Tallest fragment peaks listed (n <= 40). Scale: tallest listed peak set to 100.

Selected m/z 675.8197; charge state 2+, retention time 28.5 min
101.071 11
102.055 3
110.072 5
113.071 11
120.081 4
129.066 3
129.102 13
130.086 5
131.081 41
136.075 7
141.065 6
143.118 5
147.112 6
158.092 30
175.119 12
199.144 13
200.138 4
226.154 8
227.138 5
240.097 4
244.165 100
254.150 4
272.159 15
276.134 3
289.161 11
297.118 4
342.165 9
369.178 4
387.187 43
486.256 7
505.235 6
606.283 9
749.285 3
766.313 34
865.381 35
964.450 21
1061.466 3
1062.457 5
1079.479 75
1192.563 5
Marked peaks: 175.119 (y1 +R), 289.161 (y2 +N), 505.235 (y4 +SE), 606.283 (y5 +T), 766.313 (y6 +C[Carbamidomethyl]), 865.381 (y7 +V), 964.450 (y8 +V), 1079.479 (y9 +D), 1192.563 (y10 +I), 272.159 (b2 +[Carbamidomethyl]-TI), 387.187 (b3 +D), 486.256 (b4 +V), 158.092 (y1-NH3), 749.285 (y6-NH3), 1061.466 (y9-H2O), 254.150 (b2-H2O), 369.178 (b3-H2O), 131.081 (a1), 244.165 (a2), 199.144 (int. VV), 102.055 (imm E)
Proposed peptide: [Carbamidomethyl]-TIDVVC[Carbamidomethyl]TSENR
How sure: 70%
Alternative assignments: something else (30%)
Measured neutral mass: 1349.625 Da

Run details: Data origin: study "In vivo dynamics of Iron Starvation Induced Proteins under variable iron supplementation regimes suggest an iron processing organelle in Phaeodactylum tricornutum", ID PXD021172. The sample derives from Phaeodactylum tricornutum. Conditions of this sample: material: cells. Cleaved with trypsin. Analysis was carried out on Q Exactive Plus.